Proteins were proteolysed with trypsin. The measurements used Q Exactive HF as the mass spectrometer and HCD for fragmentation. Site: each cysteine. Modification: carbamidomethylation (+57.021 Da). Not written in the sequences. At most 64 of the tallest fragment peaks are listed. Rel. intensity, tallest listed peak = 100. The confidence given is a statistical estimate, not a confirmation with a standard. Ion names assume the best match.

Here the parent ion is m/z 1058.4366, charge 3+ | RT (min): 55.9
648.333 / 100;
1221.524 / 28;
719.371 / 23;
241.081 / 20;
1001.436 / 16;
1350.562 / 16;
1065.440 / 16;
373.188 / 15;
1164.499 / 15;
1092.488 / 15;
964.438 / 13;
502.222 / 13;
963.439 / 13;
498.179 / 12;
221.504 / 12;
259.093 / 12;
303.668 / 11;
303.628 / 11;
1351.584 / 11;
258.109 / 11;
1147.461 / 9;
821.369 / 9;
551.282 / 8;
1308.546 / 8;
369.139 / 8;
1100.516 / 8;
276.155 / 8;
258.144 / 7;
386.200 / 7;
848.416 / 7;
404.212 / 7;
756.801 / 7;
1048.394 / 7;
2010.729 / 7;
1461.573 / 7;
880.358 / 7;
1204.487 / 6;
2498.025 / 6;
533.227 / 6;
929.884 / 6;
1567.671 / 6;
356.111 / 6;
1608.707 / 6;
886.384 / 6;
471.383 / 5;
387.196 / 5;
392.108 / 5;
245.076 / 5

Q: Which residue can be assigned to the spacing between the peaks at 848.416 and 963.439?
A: The residue mass of aspartate (D) is 115.027, which matches the gap of 115.023.

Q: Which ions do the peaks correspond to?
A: [(276.155, "y2"), (404.212, "y3"), (551.282, "y4"), (648.333, "y5"), (719.371, "y6"), (848.416, "y7"), (963.439, "y8"), (1092.488, "y9"), (1350.562, "y11"), (821.369, "b6"), (1065.440, "b8"), (533.227, "b8^2"), (1164.499, "b9"), (1221.524, "b10"), (1308.546, "b11"), (258.144, "y2-H2O"), (386.200, "y3-H2O"), (1001.436, "b8-CH4SO"), (1048.394, "b8-NH3"), (1147.461, "b9-NH3"), (1204.487, "b10-NH3"), (241.081, "internal-EE-H2O"), (245.076, "internal-ED"), (258.109, "internal-EQ"), (259.093, "internal-EE"), (373.188, "internal-PFQ"), (964.438, "y8 isotope")]

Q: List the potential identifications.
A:
1. QREM(+15.99)LM(+15.99)EDVGSEEEQEEEDEAPFQEK (prob. 0.99)